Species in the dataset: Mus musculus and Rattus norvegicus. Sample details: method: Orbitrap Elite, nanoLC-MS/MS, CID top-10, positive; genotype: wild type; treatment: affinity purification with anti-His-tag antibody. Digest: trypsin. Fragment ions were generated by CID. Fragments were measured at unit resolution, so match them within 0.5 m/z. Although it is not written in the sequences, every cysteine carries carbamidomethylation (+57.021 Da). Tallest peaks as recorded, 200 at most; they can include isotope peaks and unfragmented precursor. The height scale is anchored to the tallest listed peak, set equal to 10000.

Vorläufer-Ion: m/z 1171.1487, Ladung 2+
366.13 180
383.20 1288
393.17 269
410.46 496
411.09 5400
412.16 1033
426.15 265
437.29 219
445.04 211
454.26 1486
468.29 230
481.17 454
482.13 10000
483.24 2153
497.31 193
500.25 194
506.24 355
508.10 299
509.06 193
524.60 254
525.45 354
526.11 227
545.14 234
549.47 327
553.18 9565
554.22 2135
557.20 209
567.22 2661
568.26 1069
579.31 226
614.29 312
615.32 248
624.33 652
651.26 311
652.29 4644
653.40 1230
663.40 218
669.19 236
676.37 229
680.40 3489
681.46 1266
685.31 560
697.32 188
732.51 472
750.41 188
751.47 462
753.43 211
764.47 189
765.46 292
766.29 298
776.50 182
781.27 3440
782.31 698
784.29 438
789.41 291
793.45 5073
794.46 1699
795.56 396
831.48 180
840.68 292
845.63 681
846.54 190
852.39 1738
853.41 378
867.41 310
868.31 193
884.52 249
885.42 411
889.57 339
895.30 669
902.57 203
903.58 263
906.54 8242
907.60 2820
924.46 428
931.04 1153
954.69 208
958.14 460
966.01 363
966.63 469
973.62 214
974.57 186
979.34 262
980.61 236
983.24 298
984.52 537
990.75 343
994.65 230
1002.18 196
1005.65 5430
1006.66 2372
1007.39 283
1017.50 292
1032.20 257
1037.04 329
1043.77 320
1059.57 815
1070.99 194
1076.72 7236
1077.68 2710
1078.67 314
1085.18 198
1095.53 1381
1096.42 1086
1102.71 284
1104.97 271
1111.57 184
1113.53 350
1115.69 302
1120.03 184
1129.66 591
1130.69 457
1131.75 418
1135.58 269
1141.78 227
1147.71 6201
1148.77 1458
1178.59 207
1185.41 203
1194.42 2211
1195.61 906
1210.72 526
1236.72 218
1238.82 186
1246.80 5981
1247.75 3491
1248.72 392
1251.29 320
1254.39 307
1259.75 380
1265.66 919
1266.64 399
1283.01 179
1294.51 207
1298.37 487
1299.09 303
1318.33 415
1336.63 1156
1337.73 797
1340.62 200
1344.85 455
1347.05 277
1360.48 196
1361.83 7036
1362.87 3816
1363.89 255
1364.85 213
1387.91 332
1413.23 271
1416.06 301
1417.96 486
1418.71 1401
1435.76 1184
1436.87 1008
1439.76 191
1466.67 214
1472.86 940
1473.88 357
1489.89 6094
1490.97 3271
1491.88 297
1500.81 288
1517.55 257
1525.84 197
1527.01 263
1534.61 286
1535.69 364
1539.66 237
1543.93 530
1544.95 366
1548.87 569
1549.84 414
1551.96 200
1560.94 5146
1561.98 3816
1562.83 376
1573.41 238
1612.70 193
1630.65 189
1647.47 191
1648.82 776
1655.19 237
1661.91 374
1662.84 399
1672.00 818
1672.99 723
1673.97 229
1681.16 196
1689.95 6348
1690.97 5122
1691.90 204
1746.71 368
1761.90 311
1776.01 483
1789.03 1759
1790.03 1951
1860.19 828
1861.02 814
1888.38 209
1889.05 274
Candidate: (pyro)-QLWAAVEAQDVAAVLLLLAHAR, confident
Modified residues: cyclisation to pyroglutamate on the N-terminus; Formula: C108H173N29O29; Monoisotopic mass: 2340.2954 Da; Error: -5.4 ppm; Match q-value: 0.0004; Neutral mass: 2340.283 Da
Matched peaks:
* 454.26 = y4
* 567.22 = y5
* 680.40 = y6
* 793.45 = y7
* 906.54 = y8
* 1005.65 = y9
* 1076.72 = y10
* 1147.71 = y11
* 1246.80 = y12
* 1361.83 = y13
* 1489.89 = y14
* 1560.94 = y15
* 1689.95 = y16
* 1789.03 = y17
* 1860.19 = y18
* 931.04 = y18²⁺
* 411.09 = b3
* 482.13 = b4
* 553.18 = b5
* 652.29 = b6
* 781.27 = b7
* 852.39 = b8
* 1095.53 = b10
* 1194.42 = b11
* 1265.66 = b12
* 1336.63 = b13
* 1435.76 = b14
* 1548.87 = b15
* 1661.91 = b16
* 663.40 = y6-NH3
* 889.57 = y8-NH3
* 1472.86 = y14-NH3
* 1672.00 = y16-H2O
* 393.17 = b3-H2O
* 1418.71 = b14-NH3
* 624.33 = a6
* 753.43 = a7
* 383.20 = y3 or a3
* 1059.57 = y10-NH3 or y20²⁺
* 412.16 = b3+i
* 483.24 = b4+i
* 554.22 = b5+i
* 568.26 = y5+i
* 653.40 = b6+i
* 681.46 = y6+i
* 782.31 = b7+i
* 794.46 = y7+i
* 853.41 = b8+i
* 907.60 = y8+i
* 1006.66 = y9+i
* 1077.68 = y10+i
* 1096.42 = b10+i
* 1148.77 = y11+i
* 1195.61 = b11+i
* 1247.75 = y12+i
* 1266.64 = b12+i
* 1337.73 = b13+i
* 1362.87 = y13+i
* 1436.87 = b14+i
* 1473.88 = y14-NH3+i
* 1490.97 = y14+i
* 1549.84 = b15+i
* 1561.98 = y15+i
* 1662.84 = b16+i
* 1690.97 = y16+i
* 1790.03 = y17+i
* 1861.02 = y18+i